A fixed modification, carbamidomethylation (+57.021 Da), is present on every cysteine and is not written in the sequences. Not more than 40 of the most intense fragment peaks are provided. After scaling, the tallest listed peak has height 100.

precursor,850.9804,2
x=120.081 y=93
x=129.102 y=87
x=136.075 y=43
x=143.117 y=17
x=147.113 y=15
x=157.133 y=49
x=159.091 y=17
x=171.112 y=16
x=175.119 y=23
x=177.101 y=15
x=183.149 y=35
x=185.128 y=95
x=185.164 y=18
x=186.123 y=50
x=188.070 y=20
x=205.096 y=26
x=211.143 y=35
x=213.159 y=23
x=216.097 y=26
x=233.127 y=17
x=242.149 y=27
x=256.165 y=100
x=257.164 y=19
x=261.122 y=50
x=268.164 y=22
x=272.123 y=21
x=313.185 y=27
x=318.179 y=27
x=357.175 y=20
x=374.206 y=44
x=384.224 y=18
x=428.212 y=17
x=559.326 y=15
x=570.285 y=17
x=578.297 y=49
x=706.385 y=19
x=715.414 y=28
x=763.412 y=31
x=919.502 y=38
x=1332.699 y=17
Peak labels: [(205.096, "y1 +W"), (318.179, "y2 +L"), (578.297, "y4 +PY"), (706.385, "y5 +K"), (763.412, "y6 +G"), (919.502, "y8 +GV"), (1332.699, "y13"), (185.128, "b2 +AL"), (256.165, "b3 +A"), (157.133, "a2"), (242.149, "int. ALG"), (313.185, "int. ALGA"), (357.175, "int. LGAD"), (374.206, "int. PYL"), (136.075, "imm. Y"), (159.091, "imm. W")]
Interpretation: ALALGADAVGVGKPYLW - 90%
PTMs: none
Formula: C81H125N19O21
Theoretical neutral mass: 1699.9297 Da
Backbone bonds with an ion: 9 of 16
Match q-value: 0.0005
Protein: FMN hydroxy acid dehydrogenase domain-containing protein (PTTT1_LOCUS47036, A0A8J9SF58)
Location: 296-312
Species: Phaeodactylum tricornutum
Peptide ends: one end was not made by the enzyme

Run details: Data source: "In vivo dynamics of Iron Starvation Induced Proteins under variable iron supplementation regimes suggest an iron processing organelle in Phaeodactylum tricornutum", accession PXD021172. The sample analysed here came from Phaeodactylum tricornutum. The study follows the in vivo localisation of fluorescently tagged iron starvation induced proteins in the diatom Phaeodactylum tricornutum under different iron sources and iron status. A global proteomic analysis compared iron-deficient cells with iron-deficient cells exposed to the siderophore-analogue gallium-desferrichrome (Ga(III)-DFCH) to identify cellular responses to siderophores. Sample details: material: cells. Proteolysis was carried out with trypsin. The peptides were measured on Q Exactive Plus.